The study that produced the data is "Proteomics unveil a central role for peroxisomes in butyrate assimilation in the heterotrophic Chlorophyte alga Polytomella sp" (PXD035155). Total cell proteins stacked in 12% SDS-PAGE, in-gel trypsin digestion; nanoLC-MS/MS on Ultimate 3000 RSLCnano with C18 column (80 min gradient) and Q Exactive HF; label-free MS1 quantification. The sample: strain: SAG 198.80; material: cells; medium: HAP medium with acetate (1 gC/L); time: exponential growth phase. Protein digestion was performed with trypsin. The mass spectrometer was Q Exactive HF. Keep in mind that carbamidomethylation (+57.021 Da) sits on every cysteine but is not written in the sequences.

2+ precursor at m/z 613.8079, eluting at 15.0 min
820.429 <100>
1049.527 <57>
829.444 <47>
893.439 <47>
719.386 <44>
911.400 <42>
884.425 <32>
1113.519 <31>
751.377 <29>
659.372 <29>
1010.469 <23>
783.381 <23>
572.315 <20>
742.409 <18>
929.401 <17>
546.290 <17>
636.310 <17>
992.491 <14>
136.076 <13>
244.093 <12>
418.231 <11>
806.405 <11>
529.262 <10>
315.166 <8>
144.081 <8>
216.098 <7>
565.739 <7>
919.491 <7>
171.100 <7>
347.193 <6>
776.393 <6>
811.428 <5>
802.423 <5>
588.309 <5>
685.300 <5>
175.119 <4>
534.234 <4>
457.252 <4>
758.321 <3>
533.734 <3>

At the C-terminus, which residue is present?
Lysine, symbol K.

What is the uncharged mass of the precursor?
1225.601 Da, the result of (m/z minus 1.00728) times 2.

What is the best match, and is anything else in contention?
IGYSM(+15.99)IQAAEK
Match confidence: high, 99%

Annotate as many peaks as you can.
136.08 is imm. Y, 347.19 is y3, 418.23 is y4, 529.26 is y5-NH3, 546.29 is y5, 659.37 is y6, 742.41 is y7-CH4SO, 806.41 is y7, 829.44 is y8-CH4SO, 893.44 is y8, 1049.53 is y10-CH4SO, 1113.52 is y10

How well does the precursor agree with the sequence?
Since the calculated m/z is 613.8079, the error works out to 0.0 ppm.

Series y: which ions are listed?
y3, y4, y5, y6, y7, y8 and y10.